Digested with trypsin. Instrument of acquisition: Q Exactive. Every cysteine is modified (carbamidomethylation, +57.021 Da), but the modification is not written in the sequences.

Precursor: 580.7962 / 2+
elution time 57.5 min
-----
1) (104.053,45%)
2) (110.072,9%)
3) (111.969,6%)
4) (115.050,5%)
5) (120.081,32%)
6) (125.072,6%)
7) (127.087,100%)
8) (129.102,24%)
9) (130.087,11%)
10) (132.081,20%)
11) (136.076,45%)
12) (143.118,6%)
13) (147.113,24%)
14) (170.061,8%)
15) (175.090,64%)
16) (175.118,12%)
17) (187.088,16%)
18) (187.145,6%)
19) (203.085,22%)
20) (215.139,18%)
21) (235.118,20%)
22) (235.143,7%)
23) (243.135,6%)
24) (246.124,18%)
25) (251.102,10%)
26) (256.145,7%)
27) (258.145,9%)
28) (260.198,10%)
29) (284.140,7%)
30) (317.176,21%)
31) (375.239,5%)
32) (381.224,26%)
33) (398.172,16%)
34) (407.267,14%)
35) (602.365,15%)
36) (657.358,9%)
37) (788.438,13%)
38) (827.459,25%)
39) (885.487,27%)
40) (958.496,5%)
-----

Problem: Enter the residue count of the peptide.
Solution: The peptide has 10 residues.

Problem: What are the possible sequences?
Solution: AMMGISYFIK
Estimated probability: 0.99

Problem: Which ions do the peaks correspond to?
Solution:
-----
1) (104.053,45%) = immonium M
2) (110.072,9%) = none
3) (111.969,6%) = none
4) (115.050,5%) = none
5) (120.081,32%) = immonium F
6) (125.072,6%) = none
7) (127.087,100%) = none
8) (129.102,24%) = y1-H2O
9) (130.087,11%) = y1-NH3
10) (132.081,20%) = none
11) (136.076,45%) = immonium Y
12) (143.118,6%) = none
13) (147.113,24%) = y1
14) (170.061,8%) = none
15) (175.090,64%) = a2
16) (175.118,12%) = none
17) (187.088,16%) = none
18) (187.145,6%) = none
19) (203.085,22%) = b2
20) (215.139,18%) = none
21) (235.118,20%) = none
22) (235.143,7%) = none
23) (243.135,6%) = none
24) (246.124,18%) = none
25) (251.102,10%) = int SY
26) (256.145,7%) = none
27) (258.145,9%) = int GIS
28) (260.198,10%) = y2
29) (284.140,7%) = none
30) (317.176,21%) = none
31) (375.239,5%) = none
32) (381.224,26%) = none
33) (398.172,16%) = int SYF
34) (407.267,14%) = y3
35) (602.365,15%) = none
36) (657.358,9%) = y5
37) (788.438,13%) = none
38) (827.459,25%) = y7
39) (885.487,27%) = none
40) (958.496,5%) = y8
-----

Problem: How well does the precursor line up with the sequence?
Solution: m/z calculated: 580.7958. Resulting error: +0.8 ppm.

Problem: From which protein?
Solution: Long-chain-fatty-acid--CoA ligase (TPE_2471, S5ZWY0, Treponema pedis), residues 305 to 314.

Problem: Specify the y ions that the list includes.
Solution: y1, y2, y3, y5, y7 and y8.